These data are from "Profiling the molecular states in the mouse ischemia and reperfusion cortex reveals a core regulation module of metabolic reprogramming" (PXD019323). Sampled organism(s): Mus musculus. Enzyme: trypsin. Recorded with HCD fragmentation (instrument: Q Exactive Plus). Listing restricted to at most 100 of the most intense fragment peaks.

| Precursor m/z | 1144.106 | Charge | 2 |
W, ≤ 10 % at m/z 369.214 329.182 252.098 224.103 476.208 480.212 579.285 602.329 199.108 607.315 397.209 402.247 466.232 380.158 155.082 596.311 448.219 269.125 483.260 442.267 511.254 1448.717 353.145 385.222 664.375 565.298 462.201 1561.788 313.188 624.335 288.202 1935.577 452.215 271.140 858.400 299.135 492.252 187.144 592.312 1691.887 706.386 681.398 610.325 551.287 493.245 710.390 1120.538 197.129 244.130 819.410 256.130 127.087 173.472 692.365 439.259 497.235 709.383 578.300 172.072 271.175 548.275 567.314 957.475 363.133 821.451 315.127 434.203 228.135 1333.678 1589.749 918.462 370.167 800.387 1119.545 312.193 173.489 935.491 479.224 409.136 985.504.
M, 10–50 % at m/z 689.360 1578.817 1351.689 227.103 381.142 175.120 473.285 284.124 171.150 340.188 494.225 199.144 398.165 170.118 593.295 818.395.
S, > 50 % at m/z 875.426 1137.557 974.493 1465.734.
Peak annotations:
175.120 → y_1
288.202 → y_2
402.247 → y_3
473.285 → y_4
602.329 → y_5
689.360 → y_6
818.395 → y_7
875.426 → y_8
974.493 → y_9
1137.557 → y_10
1351.689 → y_11
1465.734 → y_12
1578.817 → y_13
1691.887 → y_14
199.144 → b_2
313.188 → b_3
596.311 → b_6
271.175 → y_2-NH3
385.222 → y_3-NH3
800.387 → y_7-H2O
858.400 → y_8-NH3
957.475 → y_9-NH3
1119.545 → y_10-H2O
1120.538 → y_10-NH3
1333.678 → y_11-H2O
1448.717 → y_12-NH3
1561.788 → y_13-NH3
578.300 → b_6-H2O
692.365 → b_7-NH3
567.314 → b_10-NH3++
171.150 → a_2
127.087 → GP-CO internal
155.082 → GP internal
172.072 → NG internal
199.108 → PE-CO internal
227.103 → PE internal
228.135 → LN internal
269.125 → NGP internal
271.140 → VNG internal
284.124 → GPE internal
329.182 → NK[hydroxyisobutyryl] internal
340.188 → PEI internal
397.209 → GPEI internal
398.165 → NGPE internal
442.267 → LNK[hydroxyisobutyryl] internal
Peptide matches:
- VVNGPEILNK[hydroxyisobutyryl]YVGESEANIR	90%
Mods: hydroxyisobutyrylation on K10
Cleavages seen: 16 of 19
Protein match: Vesicle-fusing ATPase (Nsf, P46460)
Location: 284-303
Protein's organism: Mus musculus
Observed mass: 2286.197 Da